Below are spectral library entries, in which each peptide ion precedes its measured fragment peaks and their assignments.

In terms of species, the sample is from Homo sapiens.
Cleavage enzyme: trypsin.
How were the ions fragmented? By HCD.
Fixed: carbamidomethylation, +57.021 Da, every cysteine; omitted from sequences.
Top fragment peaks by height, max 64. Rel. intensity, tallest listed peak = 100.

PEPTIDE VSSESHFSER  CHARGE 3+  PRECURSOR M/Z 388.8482
102.055 (17.0) "imm(E)"
110.071 (34.7) "imm(H)"
112.087 (10.1) "imm(R-NH3)"
120.081 (13.5) "imm(F)"
129.066 (7.3)
129.103 (10.2)
130.086 (6.8)
136.076 (33.8)
147.076 (19.0) "internal SS-CO"
147.113 (10.8)
157.061 (7.8) "internal SS-H2O"
159.113 (19.2) "a2"
169.098 (9.5) "b2-H2O"
175.072 (17.3) "internal SS"
175.119 (28.9) "y1"
183.114 (10.0)
186.124 (5.9)
187.109 (14.6) "b2"
189.088 (10.6) "internal SE-CO"
197.106 (15.8)
200.139 (37.2)
214.116 (16.8)
214.133 (7.9)
217.082 (13.6) "internal SE"
219.071 (5.9)
225.099 (11.3) "internal SH"
226.120 (6.8)
228.136 (8.4)
241.084 (16.4)
286.103 (13.2) "internal SSE-H2O"
304.116 (8.9) "internal SSE"
318.138 (13.9)
338.165 (32.3) "y5^2"
372.225 (23.8)
379.169 (6.6)
381.680 (39.5) "y6^2"
382.691 (7.3)
383.168 (11.1) "p-NH3^3"
383.504 (16.9)
391.195 (31.1) "y3"
411.204 (6.6)
419.715 (19.8)
437.195 (14.4) "y7-H2O^2"
446.199 (14.9) "y7^2"
467.205 (7.1)
476.260 (7.5)
476.701 (11.5)
480.716 (9.0) "y8-H2O^2"
489.717 (66.8) "y8^2"
500.214 (10.9)
515.221 (12.2)
524.228 (18.5) "y9-H2O^2"
524.775 (11.2)
528.208 (6.6)
528.264 (6.5)
533.233 (100.0) "y9^2"
538.262 (66.4) "y4"
653.339 (24.9)
675.326 (33.2) "y5"
762.356 (47.7) "y6"
781.410 (6.2)
838.416 (40.5)
891.392 (18.1) "y7"
892.415 (8.1)
ID confidence: high